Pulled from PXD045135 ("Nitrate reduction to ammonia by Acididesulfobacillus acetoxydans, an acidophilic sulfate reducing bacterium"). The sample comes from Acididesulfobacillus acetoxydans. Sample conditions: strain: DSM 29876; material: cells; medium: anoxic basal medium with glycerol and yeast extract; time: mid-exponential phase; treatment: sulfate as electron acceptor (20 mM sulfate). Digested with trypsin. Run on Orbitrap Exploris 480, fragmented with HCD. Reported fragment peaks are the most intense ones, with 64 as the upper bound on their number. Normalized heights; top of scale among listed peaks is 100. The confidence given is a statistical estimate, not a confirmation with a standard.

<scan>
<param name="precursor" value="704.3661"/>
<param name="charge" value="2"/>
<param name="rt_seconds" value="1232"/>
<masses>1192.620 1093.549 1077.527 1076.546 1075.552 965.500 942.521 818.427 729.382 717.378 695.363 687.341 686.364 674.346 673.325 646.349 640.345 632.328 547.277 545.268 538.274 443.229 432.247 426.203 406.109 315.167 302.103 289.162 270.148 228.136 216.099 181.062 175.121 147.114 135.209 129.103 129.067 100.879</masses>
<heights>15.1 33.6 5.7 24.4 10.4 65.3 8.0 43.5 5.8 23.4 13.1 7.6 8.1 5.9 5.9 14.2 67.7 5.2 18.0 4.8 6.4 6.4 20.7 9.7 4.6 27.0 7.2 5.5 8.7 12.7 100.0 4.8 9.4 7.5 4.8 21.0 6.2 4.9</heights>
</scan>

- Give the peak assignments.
  147.114: y1 +K; 432.247: y4 +GEV; 547.277: y5 +D; 646.349: y6 +V; 717.378: y7 +A; 818.427: y8 +T; 965.500: y9 +F; 1093.549: y10 +Q; 1192.620: y11 +V; 216.099: b2 +TN; 315.167: b3 +V; 443.229: b4 +Q; 129.103: y1-H2O; 1075.552: y10-H2O; 1076.546: y10-NH3; 538.274: y10-H2O++; 426.203: b4-NH3; 673.325: b6-H2O; 695.363: p-H2O++; 228.136: int(VQ)

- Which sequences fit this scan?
  TNVQFTAVDGEVK
Estimated probability: 99%
Alternative assignments: none in contention

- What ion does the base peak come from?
  m/z 216.099 is b2: the first 2 residues (TN), charge 1+.

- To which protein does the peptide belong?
  non-specific protein-tyrosine kinase (DEACI_2068, A0A8S0X7B2), residues 25 to 37.

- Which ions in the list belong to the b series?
  b2, b3 and b4.

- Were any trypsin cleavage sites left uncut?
  Count: 0.